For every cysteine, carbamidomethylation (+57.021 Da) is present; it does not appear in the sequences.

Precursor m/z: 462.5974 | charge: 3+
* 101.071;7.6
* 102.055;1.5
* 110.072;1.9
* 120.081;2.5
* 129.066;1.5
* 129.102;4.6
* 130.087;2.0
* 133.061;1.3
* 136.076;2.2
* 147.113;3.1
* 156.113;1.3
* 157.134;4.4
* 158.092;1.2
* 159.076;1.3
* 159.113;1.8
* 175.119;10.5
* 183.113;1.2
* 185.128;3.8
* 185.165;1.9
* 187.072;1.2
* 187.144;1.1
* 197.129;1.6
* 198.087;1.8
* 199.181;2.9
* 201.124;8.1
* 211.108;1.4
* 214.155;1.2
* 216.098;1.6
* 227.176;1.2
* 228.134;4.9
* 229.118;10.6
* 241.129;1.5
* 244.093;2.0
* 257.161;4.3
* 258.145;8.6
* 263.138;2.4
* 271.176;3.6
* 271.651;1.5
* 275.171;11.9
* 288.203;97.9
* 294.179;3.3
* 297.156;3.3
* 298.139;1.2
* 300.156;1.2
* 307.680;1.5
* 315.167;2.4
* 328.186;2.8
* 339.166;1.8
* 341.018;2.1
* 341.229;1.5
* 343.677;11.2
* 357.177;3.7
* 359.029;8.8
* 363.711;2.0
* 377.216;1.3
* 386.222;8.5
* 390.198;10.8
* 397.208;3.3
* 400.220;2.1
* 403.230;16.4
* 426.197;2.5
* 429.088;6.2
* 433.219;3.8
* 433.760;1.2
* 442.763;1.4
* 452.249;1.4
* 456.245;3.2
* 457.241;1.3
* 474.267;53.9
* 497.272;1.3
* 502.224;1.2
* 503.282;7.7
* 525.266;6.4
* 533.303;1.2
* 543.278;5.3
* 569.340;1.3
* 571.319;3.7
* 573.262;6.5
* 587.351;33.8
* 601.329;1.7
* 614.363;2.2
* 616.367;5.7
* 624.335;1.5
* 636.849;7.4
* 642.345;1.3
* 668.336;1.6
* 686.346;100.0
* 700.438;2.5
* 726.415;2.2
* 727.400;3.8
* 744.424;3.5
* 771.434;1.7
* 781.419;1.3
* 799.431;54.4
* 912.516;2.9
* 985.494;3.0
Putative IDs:
#1 IARTEDIIADIR (0.99)
Formula: C59H104N18O20 | Monoisotopic mass: 1384.7674 Da | Precursor error: +2.1 ppm | Bonds covered: 10 of 11 | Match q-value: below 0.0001
Annotated peaks: b_6 at 686.346, y_2 at 288.203, b_7 at 799.431, y_4 at 474.267, y_5 at 587.351, y_3 at 403.230, b_6++ at 343.677, int DI at 229.118, y_1 at 175.119, int DI-CO at 201.124, y_11++ at 636.849, a_2 at 157.134, b_2 at 185.128, b_5 at 571.319, y_2-NH3 at 271.176, y_5++ at 294.179, int II-CO at 199.181, b_8 at 912.516, y_6 at 700.438, b_7++ at 400.220, y_10++ at 601.329, a_7 at 771.434, b_6-H2O at 668.336, imm E at 102.055, b_3 at 341.229, y_4-NH3 at 457.241, int AD-CO at 159.076, y_5-H2O at 569.340, b_7-H2O at 781.419, int RTED at 502.224, y_1-NH3 at 158.092, int AD at 187.072, int IAD at 300.156, int II at 227.176

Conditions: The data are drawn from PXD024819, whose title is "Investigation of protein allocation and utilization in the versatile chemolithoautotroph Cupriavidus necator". This sample is of Cupriavidus necator H16 origin. Sample conditions: strain: H16 (DSM 428); genome: GCA_000009285.2; material: whole cells; setting: chemostat steady state; medium: minimal medium, ammonium limitation (fructose carbon source); dilution rate: 0.20 per hour. Proteins were subjected to digestion with trypsin. Instrument and fragmentation method: Q Exactive HF, HCD.